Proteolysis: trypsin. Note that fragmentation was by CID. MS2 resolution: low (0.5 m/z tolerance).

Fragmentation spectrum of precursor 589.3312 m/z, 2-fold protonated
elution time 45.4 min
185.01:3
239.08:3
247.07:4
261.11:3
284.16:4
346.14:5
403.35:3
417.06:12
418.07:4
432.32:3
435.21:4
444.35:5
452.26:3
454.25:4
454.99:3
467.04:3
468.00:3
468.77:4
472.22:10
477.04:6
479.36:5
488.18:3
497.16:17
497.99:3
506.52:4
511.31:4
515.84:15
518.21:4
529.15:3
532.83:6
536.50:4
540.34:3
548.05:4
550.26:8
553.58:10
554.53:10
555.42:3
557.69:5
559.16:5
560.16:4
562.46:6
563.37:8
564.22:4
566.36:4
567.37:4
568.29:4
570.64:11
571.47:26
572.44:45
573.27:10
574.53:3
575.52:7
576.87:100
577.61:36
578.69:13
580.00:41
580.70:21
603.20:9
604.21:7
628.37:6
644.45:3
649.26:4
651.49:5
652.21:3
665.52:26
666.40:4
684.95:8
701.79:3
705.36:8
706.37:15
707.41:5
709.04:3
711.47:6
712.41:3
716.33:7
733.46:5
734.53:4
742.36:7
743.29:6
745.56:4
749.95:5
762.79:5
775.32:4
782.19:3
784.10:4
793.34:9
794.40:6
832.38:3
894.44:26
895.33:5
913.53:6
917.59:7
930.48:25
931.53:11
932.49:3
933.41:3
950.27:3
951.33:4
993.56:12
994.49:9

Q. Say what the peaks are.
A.
- 261.11: y3 +GGK
- 403.35: y5 +AA
- 550.26: y6 +F
- 649.26: y7 +V
- 706.37: y8 +G
- 793.34: y9 +S
- 894.44: y10 +T
- 993.56: y11 +V
- 497.16: y11^2
- 185.01: b2 +AL
- 284.16: b3 +V
- 472.22: b5 +TS
- 628.37: b7 +GV
- 917.59: b10 +FAA
- 454.25: b5-H2O
- 511.31: b6-H2O
- 444.35: a5
- 580.00: precursor-H2O^2
- 707.41: y8 isotope
- 895.33: y10 isotope
- 994.49: y11 isotope

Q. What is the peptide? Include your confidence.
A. ALVTSGVFAAGGK [firm]

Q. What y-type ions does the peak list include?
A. y3, y5, y6, y7, y8, y9, y10 and y11.